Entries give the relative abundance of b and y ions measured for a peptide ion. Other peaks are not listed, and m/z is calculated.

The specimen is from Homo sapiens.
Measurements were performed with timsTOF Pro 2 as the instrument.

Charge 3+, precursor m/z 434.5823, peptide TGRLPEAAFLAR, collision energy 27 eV
mz:246.156 ab:230 [y2]
mz:315.178 ab:300 [b3]
mz:327.682 ab:106 [b6++]
mz:359.240 ab:424 [y3]
mz:428.262 ab:469 [b4]
mz:494.285 ab:186 [y9++]
mz:506.309 ab:619 [y4]
mz:525.314 ab:106 [b5]
mz:564.314 ab:106 [b11++]
mz:577.346 ab:999 [y5]
mz:600.846 ab:460 [y11++]
mz:648.383 ab:513 [y6]
mz:654.357 ab:88 [b6]
mz:725.394 ab:283 [b7]
mz:777.425 ab:203 [y7]
mz:796.431 ab:212 [b8]
mz:943.500 ab:398 [b9]
mz:987.562 ab:106 [y9]

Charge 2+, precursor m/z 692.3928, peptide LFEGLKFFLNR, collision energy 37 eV
mz:261.160 ab:432 [b2]
mz:289.162 ab:432 [y2]
mz:390.202 ab:229 [b3]
mz:402.246 ab:999 [y3]
mz:447.224 ab:457 [b4]
mz:549.314 ab:322 [y4]
mz:560.308 ab:305 [b5]
mz:688.403 ab:229 [b6]
mz:696.383 ab:813 [y5]
mz:824.478 ab:906 [y6]
mz:835.471 ab:288 [b7]
mz:937.562 ab:237 [y7]
mz:982.540 ab:102 [b8]
mz:994.583 ab:423 [y8]
mz:1123.626 ab:635 [y9]
mz:1270.694 ab:85 [y10]

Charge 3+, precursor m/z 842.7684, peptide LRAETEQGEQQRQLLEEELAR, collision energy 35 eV
mz:359.240 ab:979 [y3]
mz:488.283 ab:235 [y4]
mz:617.325 ab:960 [y5]
mz:713.855 ab:490 [b12++]
mz:756.910 ab:862 [y12++]
mz:859.452 ab:862 [y7]
mz:913.971 ab:392 [y15++]
mz:1014.485 ab:999 [b9]
mz:1129.056 ab:196 [y19++]

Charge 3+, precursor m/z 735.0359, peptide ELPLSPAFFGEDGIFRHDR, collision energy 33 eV
mz:243.134 ab:444 [b2]
mz:427.205 ab:370 [y3]
mz:450.744 ab:389 [y7++]
mz:453.271 ab:92 [b4]
mz:540.303 ab:213 [b5]
mz:572.778 ab:213 [y9++]
mz:601.289 ab:333 [y10++]
mz:674.823 ab:407 [y11++]
mz:748.357 ab:389 [y12++]
mz:783.876 ab:601 [y13++]
mz:832.402 ab:999 [y14++]
mz:875.918 ab:527 [y15++]
mz:900.480 ab:194 [y7]
mz:932.460 ab:574 [y16++]
mz:980.987 ab:435 [y17++]

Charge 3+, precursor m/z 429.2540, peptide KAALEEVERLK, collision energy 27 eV
mz:271.176 ab:433 [b3]
mz:322.708 ab:322 [y5++]
mz:384.261 ab:201 [b4]
mz:387.229 ab:396 [y6++]
mz:416.298 ab:53 [y3]
mz:508.293 ab:164 [y8++]
mz:513.303 ab:307 [b5]
mz:513.783 ab:180 [b9++]
mz:543.811 ab:116 [y9++]
mz:545.341 ab:999 [y4]
mz:570.325 ab:190 [b10++]
mz:579.330 ab:201 [y10++]
mz:642.346 ab:222 [b6]
mz:644.409 ab:63 [y5]
mz:741.414 ab:122 [b7]
mz:773.452 ab:338 [y6]
mz:902.494 ab:301 [y7]
mz:1015.578 ab:53 [y8]

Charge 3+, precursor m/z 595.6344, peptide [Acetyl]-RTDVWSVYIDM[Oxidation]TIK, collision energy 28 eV
mz:443.725 ab:999 [b7++]
mz:636.321 ab:905 [y10++]
mz:639.312 ab:396 [b10++]
mz:685.855 ab:867 [y11++]
mz:743.368 ab:698 [y12++]
mz:787.373 ab:189 [b6]
mz:886.442 ab:754 [b7]
mz:1271.634 ab:490 [y10]